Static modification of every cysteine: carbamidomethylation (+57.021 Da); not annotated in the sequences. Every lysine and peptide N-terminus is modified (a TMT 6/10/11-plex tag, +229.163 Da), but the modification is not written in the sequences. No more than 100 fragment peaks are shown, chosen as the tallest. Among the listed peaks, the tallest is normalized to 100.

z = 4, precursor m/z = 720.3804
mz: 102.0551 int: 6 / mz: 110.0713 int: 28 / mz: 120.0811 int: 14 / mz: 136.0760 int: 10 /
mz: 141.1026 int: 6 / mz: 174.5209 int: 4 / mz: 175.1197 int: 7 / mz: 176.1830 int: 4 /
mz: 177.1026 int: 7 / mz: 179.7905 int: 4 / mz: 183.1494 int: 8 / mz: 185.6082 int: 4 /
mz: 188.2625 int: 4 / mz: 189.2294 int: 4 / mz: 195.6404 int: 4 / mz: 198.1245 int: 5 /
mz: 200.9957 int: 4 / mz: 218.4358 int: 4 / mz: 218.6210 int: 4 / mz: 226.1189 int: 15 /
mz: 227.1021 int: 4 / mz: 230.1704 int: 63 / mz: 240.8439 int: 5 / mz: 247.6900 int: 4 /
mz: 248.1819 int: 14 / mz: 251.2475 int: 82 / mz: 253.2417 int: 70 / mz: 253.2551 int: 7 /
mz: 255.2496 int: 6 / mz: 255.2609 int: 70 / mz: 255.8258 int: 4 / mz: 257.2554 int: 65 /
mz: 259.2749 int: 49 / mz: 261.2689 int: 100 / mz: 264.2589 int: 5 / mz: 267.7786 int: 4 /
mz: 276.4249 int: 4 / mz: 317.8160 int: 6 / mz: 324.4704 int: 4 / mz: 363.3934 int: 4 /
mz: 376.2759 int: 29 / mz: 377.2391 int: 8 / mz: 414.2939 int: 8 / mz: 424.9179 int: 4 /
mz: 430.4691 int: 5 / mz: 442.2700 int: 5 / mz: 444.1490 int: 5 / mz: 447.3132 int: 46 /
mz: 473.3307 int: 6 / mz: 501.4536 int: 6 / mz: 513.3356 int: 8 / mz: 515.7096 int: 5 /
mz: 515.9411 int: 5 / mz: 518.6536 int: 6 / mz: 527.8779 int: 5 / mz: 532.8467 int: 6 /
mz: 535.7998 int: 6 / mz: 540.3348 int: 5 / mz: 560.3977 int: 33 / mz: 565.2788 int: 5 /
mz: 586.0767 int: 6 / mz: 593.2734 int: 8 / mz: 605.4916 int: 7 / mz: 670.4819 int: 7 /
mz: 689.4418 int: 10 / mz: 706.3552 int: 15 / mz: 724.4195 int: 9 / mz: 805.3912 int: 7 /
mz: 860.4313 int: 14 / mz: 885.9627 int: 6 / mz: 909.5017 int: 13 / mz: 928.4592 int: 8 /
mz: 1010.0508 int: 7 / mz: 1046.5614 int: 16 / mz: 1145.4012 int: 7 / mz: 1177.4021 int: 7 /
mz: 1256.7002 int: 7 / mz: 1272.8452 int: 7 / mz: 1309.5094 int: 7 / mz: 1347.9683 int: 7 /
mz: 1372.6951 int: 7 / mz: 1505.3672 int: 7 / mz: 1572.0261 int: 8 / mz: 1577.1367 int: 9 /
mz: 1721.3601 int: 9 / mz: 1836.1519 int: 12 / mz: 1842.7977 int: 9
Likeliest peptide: AIFYAGGHGPM[Oxidation]FDLPQNQEIAK, 90%
Modified residues: oxidation on M11; Intensity explained: 25%; Cleavages seen: 9 of 21; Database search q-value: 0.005; Protein: DJ-1/PfpI domain-containing protein (MGAL_10B009790, A0A8B6DHR2); Protein positions: 116-137; Taxon: Mytilus galloprovincialis; Order not shown by the fragments: A1-I2, F3-Y4, A5-G7, G9-D13, L14-Q18
Peak labels:
mz,ion
102.0551,immonium E
110.0713,immonium H
120.0811,immonium F
136.0760,immonium Y
230.1704,cleaved tag
376.2759,y1
414.2939,b2
447.3132,y2
560.3977,y3
689.4418,y4
724.4195,b4
805.3912,b13 2+
909.5017,b7
1046.5614,b8

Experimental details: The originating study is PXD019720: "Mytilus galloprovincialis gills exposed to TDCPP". The biological source of the sample is Mytilus galloprovincialis. Experimental condition: run type: fraction series; material: gills; mixed conditions: control, solvent control (acetone) and TDCPP 10 µg/L at 7 and 28 days; extract: high pH reversed-phase peptide fraction; fraction: fraction 6. The digestion used trypsin. Data were collected on LTQ Orbitrap Elite.